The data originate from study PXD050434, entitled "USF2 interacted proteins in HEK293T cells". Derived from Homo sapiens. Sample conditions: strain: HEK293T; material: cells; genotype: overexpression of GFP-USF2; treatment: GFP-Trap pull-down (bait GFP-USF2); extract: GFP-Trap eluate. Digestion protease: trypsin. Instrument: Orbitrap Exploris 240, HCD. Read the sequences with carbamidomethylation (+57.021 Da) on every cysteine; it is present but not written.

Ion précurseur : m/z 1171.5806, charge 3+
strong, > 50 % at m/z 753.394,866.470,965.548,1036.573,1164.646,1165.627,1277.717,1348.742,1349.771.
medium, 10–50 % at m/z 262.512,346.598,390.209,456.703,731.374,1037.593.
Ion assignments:
| m/z | ion |
|---|---|
| 390.209 | y4 |
| 753.394 | y7 |
| 866.470 | y8 |
| 965.548 | y9 |
| 1036.573 | y10 |
| 1164.646 | y11 |
| 1277.717 | y12 |
| 1348.742 | y13 |
| 731.374 | b6 |
Top hit: EKMTQIM[Oxidation]FEAFNTPAM[Oxidation]YVAIQAVLSLYASGR 0.70; EKM[Oxidation]TQIM[Oxidation]FEAFNTPAMYVAIQAVLSLYASGR 0.10; EKM[Oxidation]TQIMFEAFNTPAM[Oxidation]YVAIQAVLSLYASGR 0.05
These differ only in where the modification sits.
Source protein: Beta-actin-like protein 2 (ACTBL2, Q562R1)